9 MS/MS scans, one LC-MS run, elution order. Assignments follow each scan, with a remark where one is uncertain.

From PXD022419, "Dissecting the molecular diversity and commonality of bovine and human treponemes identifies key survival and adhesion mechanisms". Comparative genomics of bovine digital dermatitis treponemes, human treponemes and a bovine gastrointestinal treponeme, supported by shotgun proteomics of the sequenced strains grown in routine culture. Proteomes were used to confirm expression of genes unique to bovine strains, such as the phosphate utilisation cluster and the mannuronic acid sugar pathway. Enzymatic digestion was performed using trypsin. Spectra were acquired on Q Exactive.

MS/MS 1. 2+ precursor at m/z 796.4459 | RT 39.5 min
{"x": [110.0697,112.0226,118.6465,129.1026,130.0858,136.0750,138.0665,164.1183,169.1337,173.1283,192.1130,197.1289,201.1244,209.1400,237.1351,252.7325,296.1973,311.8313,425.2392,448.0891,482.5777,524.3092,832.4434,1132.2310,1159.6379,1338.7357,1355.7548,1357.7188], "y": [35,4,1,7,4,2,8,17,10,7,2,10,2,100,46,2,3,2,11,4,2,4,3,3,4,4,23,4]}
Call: HVPVVEVNGNTVTVK
Match confidence: uncertain, 60%
Ion assignments:
H immonium	110.0697
y1-18	129.1026
y1-17	130.0858
int. VP-28	169.1337
int. TV-28	173.1283
int. VP	197.1289
int. TV	201.1244
a2	209.1400
b2	237.1351
int. VPV	296.1973
int. PVVE	425.2392
int. PVVEV	524.3092
y8	832.4434
y11	1159.6379
y13-17	1338.7357
y13	1355.7548

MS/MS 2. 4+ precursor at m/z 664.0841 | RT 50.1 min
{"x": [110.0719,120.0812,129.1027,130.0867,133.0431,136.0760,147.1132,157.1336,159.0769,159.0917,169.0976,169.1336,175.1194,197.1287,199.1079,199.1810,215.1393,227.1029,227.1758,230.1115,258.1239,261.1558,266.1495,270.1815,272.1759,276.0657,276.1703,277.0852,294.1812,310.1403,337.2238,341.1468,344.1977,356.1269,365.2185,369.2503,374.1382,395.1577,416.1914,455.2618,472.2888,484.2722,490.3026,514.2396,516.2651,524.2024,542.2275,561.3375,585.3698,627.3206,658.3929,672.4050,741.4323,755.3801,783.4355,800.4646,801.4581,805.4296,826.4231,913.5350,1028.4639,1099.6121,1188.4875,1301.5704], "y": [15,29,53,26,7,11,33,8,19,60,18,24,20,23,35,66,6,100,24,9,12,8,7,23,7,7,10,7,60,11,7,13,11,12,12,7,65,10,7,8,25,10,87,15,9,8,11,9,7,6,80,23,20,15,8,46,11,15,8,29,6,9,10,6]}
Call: LILADGGKPENMIIC[+57.0215]DSAGALHSDR
Match confidence: probable, 90%
Molecular formula: C111H185N33O38S2; Explained intensity: 15%; Protein: Malate dehydrogenase (TPE_1890, S6A8T0); Residues: 247-271
Ion assignments:
H immonium	110.0719
C(cam) immonium	133.0431
y1	175.1194
a2	199.1810
b2	227.1758
y4	514.2396
y5	627.3206
y7	755.3801
y8	826.4231
y10	1028.4639
y11	1188.4875
y12	1301.5704
Another precursor seems to contribute: SAAWIQSLPVTR, 2+, precursor 664.87. Ions: b2 159.0769, b3 230.1115, b4 416.1914, y4 472.2888, y5 585.3698, y6 672.4050, y7 800.4646

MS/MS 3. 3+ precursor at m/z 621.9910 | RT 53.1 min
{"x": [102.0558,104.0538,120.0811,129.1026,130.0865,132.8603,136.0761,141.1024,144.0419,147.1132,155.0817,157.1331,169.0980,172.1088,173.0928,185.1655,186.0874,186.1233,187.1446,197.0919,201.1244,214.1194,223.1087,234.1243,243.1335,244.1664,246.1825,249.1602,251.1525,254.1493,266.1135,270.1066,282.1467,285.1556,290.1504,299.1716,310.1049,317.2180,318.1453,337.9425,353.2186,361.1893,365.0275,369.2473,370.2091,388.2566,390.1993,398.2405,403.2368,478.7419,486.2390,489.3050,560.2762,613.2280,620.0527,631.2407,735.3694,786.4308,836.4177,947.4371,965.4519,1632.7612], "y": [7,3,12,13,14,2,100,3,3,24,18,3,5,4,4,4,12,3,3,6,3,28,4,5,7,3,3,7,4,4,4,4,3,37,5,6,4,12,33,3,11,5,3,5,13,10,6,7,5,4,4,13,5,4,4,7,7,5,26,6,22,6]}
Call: VNAIAPGYIETDMTAAVK
Match confidence: secure, 99%
Molecular formula: C82H134N20O27S; Explained intensity: 75%; Protein: 3-oxoacyl-[acyl-carrier-protein] reductase (TPE_2030, S6A8V8); Residues: 180-197
Ion assignments:
E immonium	102.0558
M immonium	104.0538
y1-18	129.1026
y1-17	130.0865
Y immonium	136.0761
int. AP-28	141.1024
y1	147.1132
int. PG	155.0817
int. AP	169.0980
int. TA	173.0928
int. NA	186.0874
a2	186.1233
b2-17	197.0919
b2	214.1194
int. IE	243.1335
y2	246.1825
b3	285.1556
int. NAI	299.1716
y3	317.2180
int. PGY	318.1453
int. AIAP	353.2186
int. NAIA	370.2091
y4	388.2566
b4	398.2405
y5	489.3050
int. PGYIE	560.2762
y7	735.3694
y8	836.4177
y9	965.4519

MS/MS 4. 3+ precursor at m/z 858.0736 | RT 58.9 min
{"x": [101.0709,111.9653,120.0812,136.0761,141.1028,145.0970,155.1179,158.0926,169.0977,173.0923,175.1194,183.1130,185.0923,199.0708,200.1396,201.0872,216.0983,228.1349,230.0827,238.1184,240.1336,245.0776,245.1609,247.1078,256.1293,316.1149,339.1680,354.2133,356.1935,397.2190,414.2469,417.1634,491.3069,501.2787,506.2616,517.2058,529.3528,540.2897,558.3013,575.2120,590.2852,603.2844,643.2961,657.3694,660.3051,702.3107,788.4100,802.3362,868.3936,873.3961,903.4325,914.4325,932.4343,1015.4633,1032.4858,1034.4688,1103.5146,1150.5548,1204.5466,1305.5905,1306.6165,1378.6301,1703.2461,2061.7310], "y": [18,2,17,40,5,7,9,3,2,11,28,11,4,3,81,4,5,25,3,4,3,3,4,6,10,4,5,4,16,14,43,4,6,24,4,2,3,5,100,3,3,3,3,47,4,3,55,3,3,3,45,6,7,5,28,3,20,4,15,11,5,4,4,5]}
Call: NIQSGFDGIYTATTAEDMVGSPAAR
Match confidence: secure, 99%
Molecular formula: C109H170N30O40S; Explained intensity: 83%; Protein: Endo-1,4-beta-xylanase (TPE_0521, S5ZKA9); Residues: 68-92
Ion assignments:
Q immonium	101.0709
F immonium	120.0812
Y immonium	136.0761
int. PA-28	141.1028
int. TA-28	145.0970
y1-17	158.0926
int. PA	169.0977
int. TA	173.0923
y1	175.1194
int. SP	185.0923
a2	200.1396
int. AE	201.0872
int. QS	216.0983
b2	228.1349
int. SPA-18	238.1184
int. PAA	240.1336
int. ED	245.0776
int. SPA	256.1293
int. AED	316.1149
b3-17	339.1680
b3	356.1935
y4-17	397.2190
y4	414.2469
int. TAED	417.1634
y5	501.2787
y6-18	540.2897
y6	558.3013
y7	657.3694
y8	788.4100
b8-17	802.3362
y9	903.4325
b9-18	914.4325
y10	1032.4858
y11	1103.5146

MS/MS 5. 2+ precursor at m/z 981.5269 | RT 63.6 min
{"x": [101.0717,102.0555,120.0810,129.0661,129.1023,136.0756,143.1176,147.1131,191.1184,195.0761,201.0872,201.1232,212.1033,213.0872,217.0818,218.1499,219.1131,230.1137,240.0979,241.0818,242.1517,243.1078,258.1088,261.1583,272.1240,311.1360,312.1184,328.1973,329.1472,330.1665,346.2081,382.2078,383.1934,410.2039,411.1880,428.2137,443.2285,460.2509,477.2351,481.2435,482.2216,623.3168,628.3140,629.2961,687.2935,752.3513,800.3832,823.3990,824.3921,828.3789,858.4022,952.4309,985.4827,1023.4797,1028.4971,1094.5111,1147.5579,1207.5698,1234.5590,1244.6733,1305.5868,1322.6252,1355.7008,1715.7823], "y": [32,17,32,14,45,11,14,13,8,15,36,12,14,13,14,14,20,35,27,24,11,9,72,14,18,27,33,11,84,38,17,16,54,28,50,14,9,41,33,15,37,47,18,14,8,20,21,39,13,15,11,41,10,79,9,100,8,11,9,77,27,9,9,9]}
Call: TDIFIQPSGDTVVTLDIK
Match confidence: probable, 90%
Molecular formula: C88H144N20O30; Explained intensity: 17%; Protein: Uncharacterized protein (TPE_2325, S6A917); Residues: 46-63
Ion assignments:
Q immonium	101.0717
F immonium	120.0810
y1-18	129.1023
y1	147.1131
b2	217.0818
b3	330.1665
b4	477.2351
y12	1244.6733
Another precursor seems to contribute: QEAVAFAESIKEDAQDIAAEAEYNQAK, 3+, precursor 980.47. Ions: y2 218.1499, b2 258.1088, b3 329.1472, y3 346.2081, b4 428.2137, y4 460.2509, y5 623.3168, y7 823.3990, y9 1023.4797, y10 1094.5111, y12 1322.6252

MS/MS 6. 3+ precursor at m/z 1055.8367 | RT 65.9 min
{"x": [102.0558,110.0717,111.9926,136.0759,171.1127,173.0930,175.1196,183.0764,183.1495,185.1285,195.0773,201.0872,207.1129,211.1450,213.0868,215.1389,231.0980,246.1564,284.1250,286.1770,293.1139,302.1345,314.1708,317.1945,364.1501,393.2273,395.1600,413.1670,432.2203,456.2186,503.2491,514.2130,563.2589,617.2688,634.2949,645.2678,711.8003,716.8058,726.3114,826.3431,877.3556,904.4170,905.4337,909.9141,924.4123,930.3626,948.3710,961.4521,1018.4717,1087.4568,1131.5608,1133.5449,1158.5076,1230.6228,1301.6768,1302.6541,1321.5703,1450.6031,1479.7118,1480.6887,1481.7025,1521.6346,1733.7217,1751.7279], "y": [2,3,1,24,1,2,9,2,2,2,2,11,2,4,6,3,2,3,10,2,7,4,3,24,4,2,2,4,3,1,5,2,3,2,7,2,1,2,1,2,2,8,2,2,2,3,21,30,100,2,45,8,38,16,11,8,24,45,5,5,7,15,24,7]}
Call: AYDASHSDTPLYEAETLAVIGGGNVAMDAAR
Match confidence: secure, 99%
Molecular formula: C135H209N37O49S; Explained intensity: 90%; Protein: Oxidoreductase (gltA, S5ZM04); Residues: 310-340
Ion assignments:
E immonium	102.0558
H immonium	110.0717
Y immonium	136.0759
int. AV	171.1127
int. EA-28	173.0930
y1	175.1196
int. EA-18	183.0764
int. PL-28	183.1495
int. LA	185.1285
int. EA	201.0872
a2	207.1129
int. PL	211.1450
int. ET-18	213.0868
int. TL	215.1389
int. ET	231.0980
y2	246.1564
int. AET-18	284.1250
int. TLA	286.1770
int. YE	293.1139
int. AET	302.1345
y3	317.1945
int. YEA	364.1501
y4	432.2203
int. PLYE	503.2491
b10-18^2+	514.2130
y5	563.2589
y6-17	617.2688
y6	634.2949
b6	645.2678
b13-18^2+	716.8058
y9	904.4170
b9-18	930.3626
b9	948.3710
y10	961.4521
y11	1018.4717
y12	1131.5608
b11	1158.5076
y13	1230.6228
y14	1301.6768
b12	1321.5703
b13	1450.6031
b14	1521.6346
b16-18	1733.7217
b16	1751.7279

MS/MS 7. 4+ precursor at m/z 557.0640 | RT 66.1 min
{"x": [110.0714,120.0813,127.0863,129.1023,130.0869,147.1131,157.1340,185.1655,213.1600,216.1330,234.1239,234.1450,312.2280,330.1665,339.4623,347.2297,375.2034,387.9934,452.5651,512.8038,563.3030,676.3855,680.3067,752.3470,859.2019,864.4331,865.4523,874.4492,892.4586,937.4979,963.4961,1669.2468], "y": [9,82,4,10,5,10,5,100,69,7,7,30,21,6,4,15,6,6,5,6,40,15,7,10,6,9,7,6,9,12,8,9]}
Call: IVVIGANHAGTAAINFLTDLSK
Match confidence: probable, 90%
Molecular formula: C100H165N27O30; Explained intensity: 82%; Protein: NADH oxidase (TPE_0842, S5ZYX1); Residues: 16-37
Ion assignments:
H immonium	110.0714
F immonium	120.0813
y1-18	129.1023
y1-17	130.0869
y1	147.1131
a2	185.1655
b2	213.1600
y2-18	216.1330
y2	234.1450
b3	312.2280
int. LTD	330.1665
y3	347.2297
int. INF	375.2034
y5	563.3030
y6	676.3855
y18-17^2+	892.4586
y8	937.4979

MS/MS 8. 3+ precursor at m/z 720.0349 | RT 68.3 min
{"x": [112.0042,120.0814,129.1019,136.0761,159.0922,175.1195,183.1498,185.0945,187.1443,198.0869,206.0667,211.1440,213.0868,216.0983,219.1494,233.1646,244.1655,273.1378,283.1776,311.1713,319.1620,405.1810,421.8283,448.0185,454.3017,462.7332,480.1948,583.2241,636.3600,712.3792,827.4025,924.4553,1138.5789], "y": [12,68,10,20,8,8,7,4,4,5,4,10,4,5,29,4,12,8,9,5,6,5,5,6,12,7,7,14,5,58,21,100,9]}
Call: GGTIFASGSLETLPDGYGFLR
Match confidence: probable, 90%
Molecular formula: C98H148N24O31; Explained intensity: 66%; Protein: Transcription termination factor Rho (rho, S6A8L5); Residues: 154-174
Ion assignments:
F immonium	120.0814
Y immonium	136.0761
y1	175.1195
int. LP-28	183.1498
int. PD-28	185.0945
b3-18	198.0869
int. LP	211.1440
int. PD	213.0868
b3	216.0983
b4-18	311.1713
y8^2+	462.7332
y6	712.3792
y7	827.4025
y8	924.4553

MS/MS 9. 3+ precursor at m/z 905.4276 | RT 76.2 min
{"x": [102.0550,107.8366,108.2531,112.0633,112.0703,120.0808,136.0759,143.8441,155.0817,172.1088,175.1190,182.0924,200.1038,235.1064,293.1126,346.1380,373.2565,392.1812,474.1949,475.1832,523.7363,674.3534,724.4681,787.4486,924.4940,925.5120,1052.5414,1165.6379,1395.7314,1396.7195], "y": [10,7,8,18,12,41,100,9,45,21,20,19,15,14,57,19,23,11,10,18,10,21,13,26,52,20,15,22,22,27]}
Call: QAYEVM[+15.9949]MSSFETEIQHLWDVVR
Match confidence: uncertain, 50%
Other candidates: QAYEVMM[+15.9949]SSFETEIQHLWDVVR (uncertain, 40%)
Positional isomers that this scan does not fully resolve.
Protein: Filament protein A (cfpA, S6A2D1); Residues: 313-334
Ion assignments under the best match:
E immonium	102.0550
F immonium	120.0808
Y immonium	136.0759
a2	172.1088
y1	175.1190
b2-18	182.0924
b2	200.1038
int. AY	235.1064
int. YE	293.1126
b3-17	346.1380
y3	373.2565
int. YEV	392.1812
b4-18	474.1949
b4-17	475.1832
y5	674.3534
y6	787.4486
y7	924.4940
y9	1165.6379
y11	1395.7314